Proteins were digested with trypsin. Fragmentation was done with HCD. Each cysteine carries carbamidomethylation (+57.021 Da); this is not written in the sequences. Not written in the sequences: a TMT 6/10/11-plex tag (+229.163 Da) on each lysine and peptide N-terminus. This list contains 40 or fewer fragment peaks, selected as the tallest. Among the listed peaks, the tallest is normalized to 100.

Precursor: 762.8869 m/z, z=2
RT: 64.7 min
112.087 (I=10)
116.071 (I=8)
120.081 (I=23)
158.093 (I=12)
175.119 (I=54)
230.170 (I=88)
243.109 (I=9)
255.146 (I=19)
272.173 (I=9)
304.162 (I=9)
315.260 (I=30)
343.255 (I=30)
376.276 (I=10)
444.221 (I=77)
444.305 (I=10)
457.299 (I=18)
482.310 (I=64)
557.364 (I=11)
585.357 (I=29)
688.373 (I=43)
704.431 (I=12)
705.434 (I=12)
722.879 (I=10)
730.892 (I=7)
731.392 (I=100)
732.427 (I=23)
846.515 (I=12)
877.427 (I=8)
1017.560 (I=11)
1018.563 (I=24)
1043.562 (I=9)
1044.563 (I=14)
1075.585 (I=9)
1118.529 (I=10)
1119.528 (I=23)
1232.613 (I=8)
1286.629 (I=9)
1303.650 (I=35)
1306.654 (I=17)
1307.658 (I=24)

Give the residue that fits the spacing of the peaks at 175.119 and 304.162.
The distance between the peaks is 129.043, which fits the residue mass of glutamate (E), 129.043.

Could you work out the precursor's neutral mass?
Result 1523.759 Da; calc: (m/z − 1.00728) × 2.

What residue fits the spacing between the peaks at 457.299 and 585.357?
The step is 128.058; glutamine (Q) has residue mass 128.059 and matches it.

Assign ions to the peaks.
112.09 = immonium R-NH3; 120.08 = immonium F; 158.09 = y1-NH3; 175.12 = y1; 230.17 = tag ion; 304.16 = y2; 315.26 = a1; 343.26 = b1; 444.22 = y4-CH4SO; 457.30 = b2; 557.36 = a3; 585.36 = b3; 704.43 = a4; 730.89 = p-CH4SO++; 732.43 = b4; 1017.56 = b7; 1118.53 = y10-CH4SO

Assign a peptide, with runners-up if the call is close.
  INQFIGDGM[Oxidation]ER (very strong, 99%)

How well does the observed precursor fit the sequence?
theoretical_mz=762.8875; error=-0.8 ppm.

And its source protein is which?
D-2-hydroxyglutarate dehydrogenase, mitochondrial (CG3835, A0A0F6QCQ6), residues 369 to 379; number of other genes with the same peptide: 1.

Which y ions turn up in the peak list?
y1 and y2.